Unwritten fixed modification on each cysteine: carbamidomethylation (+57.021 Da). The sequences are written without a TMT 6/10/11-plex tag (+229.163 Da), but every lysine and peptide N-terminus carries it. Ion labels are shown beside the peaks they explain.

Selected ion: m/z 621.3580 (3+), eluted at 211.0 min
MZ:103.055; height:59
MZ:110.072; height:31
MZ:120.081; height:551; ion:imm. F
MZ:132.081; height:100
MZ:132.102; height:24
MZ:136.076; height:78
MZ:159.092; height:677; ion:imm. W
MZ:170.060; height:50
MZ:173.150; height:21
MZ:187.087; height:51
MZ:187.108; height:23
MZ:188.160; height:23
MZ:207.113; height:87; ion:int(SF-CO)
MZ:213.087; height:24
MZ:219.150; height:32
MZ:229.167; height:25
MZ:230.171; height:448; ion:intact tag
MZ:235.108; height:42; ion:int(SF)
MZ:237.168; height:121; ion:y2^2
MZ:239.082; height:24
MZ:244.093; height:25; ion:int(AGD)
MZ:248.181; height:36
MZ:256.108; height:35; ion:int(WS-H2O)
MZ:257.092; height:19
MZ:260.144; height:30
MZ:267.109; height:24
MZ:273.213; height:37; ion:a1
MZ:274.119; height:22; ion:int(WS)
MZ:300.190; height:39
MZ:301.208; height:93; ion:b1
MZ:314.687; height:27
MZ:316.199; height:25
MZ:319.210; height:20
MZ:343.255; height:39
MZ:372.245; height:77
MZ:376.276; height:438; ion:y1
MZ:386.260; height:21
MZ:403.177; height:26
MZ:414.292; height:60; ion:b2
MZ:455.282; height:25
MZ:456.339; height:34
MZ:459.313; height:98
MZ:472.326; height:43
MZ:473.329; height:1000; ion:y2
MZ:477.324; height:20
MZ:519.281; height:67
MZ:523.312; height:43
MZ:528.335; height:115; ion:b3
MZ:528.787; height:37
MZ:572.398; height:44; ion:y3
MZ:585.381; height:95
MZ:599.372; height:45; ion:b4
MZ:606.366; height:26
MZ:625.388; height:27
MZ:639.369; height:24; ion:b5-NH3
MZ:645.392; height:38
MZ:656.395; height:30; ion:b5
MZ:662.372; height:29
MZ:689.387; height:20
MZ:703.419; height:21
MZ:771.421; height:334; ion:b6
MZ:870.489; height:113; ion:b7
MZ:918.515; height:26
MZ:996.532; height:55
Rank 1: ALNAGDVWSFVPK
Certainty: 0.99
Other contenders: n/a
Precursor error: +1.0 ppm; Share of listed intensity explained: 72%; Cleavages seen: 10 of 12; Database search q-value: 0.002; Termini: one end was not made by the enzyme

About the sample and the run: Sample source (organism): Emiliania huxleyi. Peptides were generated by digestion with trypsin. Fragment spectra were generated by HCD and measured on Q Exactive HF.